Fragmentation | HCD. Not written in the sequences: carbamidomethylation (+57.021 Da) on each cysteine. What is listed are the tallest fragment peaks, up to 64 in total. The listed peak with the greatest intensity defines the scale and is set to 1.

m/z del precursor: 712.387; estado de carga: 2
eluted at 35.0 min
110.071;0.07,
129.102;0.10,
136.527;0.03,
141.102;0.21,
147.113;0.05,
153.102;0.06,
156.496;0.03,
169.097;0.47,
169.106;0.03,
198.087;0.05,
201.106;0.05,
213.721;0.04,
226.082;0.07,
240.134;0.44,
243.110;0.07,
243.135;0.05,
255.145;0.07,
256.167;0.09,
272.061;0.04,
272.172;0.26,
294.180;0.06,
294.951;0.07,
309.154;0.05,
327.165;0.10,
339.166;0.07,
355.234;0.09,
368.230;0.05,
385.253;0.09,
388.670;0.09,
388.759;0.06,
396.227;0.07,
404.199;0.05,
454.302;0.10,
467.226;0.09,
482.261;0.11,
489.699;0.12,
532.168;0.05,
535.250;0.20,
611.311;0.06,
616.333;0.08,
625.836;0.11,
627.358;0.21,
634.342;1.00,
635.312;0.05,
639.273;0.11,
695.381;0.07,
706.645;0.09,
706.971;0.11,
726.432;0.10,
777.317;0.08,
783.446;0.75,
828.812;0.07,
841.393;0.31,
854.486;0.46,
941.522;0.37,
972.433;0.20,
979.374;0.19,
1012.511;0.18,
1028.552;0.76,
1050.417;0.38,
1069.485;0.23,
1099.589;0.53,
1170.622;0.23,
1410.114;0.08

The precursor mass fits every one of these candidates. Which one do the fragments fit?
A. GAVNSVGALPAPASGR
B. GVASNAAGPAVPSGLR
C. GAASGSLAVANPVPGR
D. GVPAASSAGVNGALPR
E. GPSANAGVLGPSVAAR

Option: D; peptide: GVPAASSAGVNGALPR.

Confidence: near certain
Fragment assignments: 129.102 -> a2; 141.102 -> int(PA-CO); 169.097 -> int(PA); 240.134 -> int(PAA); 243.110 -> int(NGA); 255.145 -> y2-NH3; 272.172 -> y2; 327.165 -> int(PAAS); 368.230 -> y3-NH3; 385.253 -> y3; 396.227 -> b5; 625.836 -> y14-NH3 2+; 627.358 -> y6; 634.342 -> y14 2+; 726.432 -> y7; 783.446 -> y8; 854.486 -> y9; 941.522 -> y10; 1028.552 -> y11; 1099.589 -> y12; 1170.622 -> y13